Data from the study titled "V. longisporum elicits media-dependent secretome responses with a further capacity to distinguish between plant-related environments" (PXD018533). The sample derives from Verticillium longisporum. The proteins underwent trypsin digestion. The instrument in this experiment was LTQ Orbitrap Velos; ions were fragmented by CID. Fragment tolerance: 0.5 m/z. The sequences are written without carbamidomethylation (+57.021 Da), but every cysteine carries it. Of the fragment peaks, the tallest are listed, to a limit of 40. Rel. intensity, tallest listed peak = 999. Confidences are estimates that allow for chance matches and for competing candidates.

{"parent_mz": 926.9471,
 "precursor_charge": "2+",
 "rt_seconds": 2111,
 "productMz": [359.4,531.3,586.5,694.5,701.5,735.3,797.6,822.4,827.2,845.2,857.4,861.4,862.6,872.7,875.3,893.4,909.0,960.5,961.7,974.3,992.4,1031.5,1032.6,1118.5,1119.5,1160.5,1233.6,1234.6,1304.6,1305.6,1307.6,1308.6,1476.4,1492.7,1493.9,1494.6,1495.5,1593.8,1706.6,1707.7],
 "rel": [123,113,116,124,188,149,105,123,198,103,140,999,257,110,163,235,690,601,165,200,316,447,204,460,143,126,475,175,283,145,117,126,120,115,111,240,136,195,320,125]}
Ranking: {"LSCSTADSAVCDNIVIK": "very strong"}
Modified residues: only the fixed ones
Calculated monoisotopic mass: 1851.8706 Da
Explained intensity: 80%
Cleavages seen: 12 of 16
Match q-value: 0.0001
Protein: galacturonan 1,4-alpha-galacturonidase (BN1723_001487, A0A0G4KF61)
Location: 391-407
Taxon: Verticillium longisporum
Order not shown by the fragments: L1-C3, S4-T5, N13-I14
Identified fragments:
y(3) 359.4
y(5) 586.5
y(6) 701.5
y(7) 861.4
y(8) 960.5
y(9) 1031.5
y(10) 1118.5
y(11) 1233.6
y(12) 1304.6
y(14) 1492.7
b(7) 735.3
b(8) 822.4
b(9) 893.4
b(10) 992.4
b(14) 1494.6
b(15) 1593.8
b(16) 1706.6
y(13)-H2O++ 694.5
b(5)-H2O 531.3
b(9)-H2O 875.3
b(10)-H2O 974.3
y(7) isotope 862.6
y(8) isotope 961.7
y(9) isotope 1032.6
y(10) isotope 1119.5
y(11) isotope 1234.6
y(12) isotope 1305.6
y(14) isotope 1493.9
b(14) isotope 1495.5
b(16) isotope 1707.7